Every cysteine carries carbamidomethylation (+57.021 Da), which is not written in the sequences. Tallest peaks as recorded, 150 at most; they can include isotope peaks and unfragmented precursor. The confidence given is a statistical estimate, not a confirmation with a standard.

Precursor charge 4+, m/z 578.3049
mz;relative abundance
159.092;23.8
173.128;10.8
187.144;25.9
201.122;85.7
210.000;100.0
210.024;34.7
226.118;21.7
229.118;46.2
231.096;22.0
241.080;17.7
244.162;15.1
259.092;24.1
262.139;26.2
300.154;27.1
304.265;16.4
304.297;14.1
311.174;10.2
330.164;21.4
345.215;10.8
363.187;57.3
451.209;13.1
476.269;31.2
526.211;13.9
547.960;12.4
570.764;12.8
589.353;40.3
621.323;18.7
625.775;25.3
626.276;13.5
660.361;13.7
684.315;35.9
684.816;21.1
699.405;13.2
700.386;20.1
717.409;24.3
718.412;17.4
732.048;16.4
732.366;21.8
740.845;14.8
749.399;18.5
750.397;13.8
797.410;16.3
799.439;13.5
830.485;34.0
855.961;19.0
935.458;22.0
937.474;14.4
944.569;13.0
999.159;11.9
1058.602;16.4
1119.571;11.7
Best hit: VEEELNKICHDILQLLTDK
Certainty: 99%
Molecular formula: C100H168N26O34S
Monoisotopic mass: 2309.1937 Da
Intensity explained: 49%
Cleavages seen: 10 of 18
Measured neutral mass: 2309.190 Da
Fragment matches:
m/z 262.139: y2
m/z 363.187: y3
m/z 476.269: y4
m/z 589.353: y5
m/z 717.409: y6
m/z 830.485: y7
m/z 1058.602: y9
m/z 855.961: y14^2
m/z 229.118: b2
m/z 684.315: b11^2
m/z 740.845: b12^2
m/z 699.405: y6-H2O
m/z 700.386: y6-NH3
m/z 201.122: a2
m/z 330.164: a3
m/z 231.096: internal EE-CO
m/z 241.080: internal EE-H2O
m/z 259.092: internal EE
m/z 684.816: b11^2 iso1
m/z 718.412: y6 iso1
Another precursor seems to contribute: GITIDIALWQFETPK [z=3] - y2 244.162, y3 345.215, y5 621.323, y7 935.458, y9 1119.571

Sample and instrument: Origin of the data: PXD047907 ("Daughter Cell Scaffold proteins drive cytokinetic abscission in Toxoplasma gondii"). In terms of species, the sample is from Toxoplasma gondii GT1. The peptides result from digestion with trypsin. The mass spectrometer was Q Exactive.